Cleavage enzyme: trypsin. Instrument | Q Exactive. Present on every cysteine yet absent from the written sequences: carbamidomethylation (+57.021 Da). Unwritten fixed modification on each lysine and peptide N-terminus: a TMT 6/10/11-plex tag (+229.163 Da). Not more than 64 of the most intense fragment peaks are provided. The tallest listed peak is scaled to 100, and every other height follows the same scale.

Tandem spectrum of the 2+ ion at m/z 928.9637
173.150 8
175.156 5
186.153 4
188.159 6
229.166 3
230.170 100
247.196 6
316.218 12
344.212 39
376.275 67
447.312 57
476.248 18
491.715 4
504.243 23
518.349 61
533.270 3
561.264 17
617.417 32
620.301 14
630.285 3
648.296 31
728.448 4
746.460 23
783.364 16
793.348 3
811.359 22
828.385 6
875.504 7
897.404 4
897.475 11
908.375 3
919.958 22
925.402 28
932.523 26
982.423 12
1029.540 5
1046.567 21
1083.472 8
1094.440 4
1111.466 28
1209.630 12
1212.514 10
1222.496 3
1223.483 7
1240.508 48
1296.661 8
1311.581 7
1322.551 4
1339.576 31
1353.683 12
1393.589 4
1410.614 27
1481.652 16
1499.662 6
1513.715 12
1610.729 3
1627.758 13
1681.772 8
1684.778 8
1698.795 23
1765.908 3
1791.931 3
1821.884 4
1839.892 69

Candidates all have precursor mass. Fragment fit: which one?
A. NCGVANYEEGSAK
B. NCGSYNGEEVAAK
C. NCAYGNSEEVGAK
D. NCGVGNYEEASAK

B
Number of matched b and y ions: 10 for A, 24 for B, 8 for C and 10 for D.

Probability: 99%
Marked peaks: 230.17 [intact tag], 316.22 [a1], 344.21 [b1], 376.28 [y1], 447.31 [y2], 476.25 [a2], 504.24 [b2], 518.35 [y3], 533.27 [a3], 561.26 [b3], 617.42 [y4], 620.30 [a4], 630.29 [b4-H2O], 648.30 [b4], 728.45 [y5-H2O], 746.46 [y5], 783.36 [a5], 793.35 [b5-H2O], 811.36 [b5], 875.50 [y6], 897.40 [a6], 908.38 [b6-NH3], 919.96 [p-H2O^2], 925.40 [b6], 932.52 [y7], 982.42 [b7], 1029.54 [y8-NH3], 1046.57 [y8], 1083.47 [a8], 1094.44 [b8-NH3], 1111.47 [b8], 1209.63 [y9], 1212.51 [a9], 1222.50 [b9-H2O], 1223.48 [b9-NH3], 1240.51 [b9], 1296.66 [y10], 1311.58 [a10], 1322.55 [b10-NH3], 1339.58 [b10], 1353.68 [y11], 1393.59 [b11-NH3], 1410.61 [b11], 1481.65 [b12], 1513.72 [y12]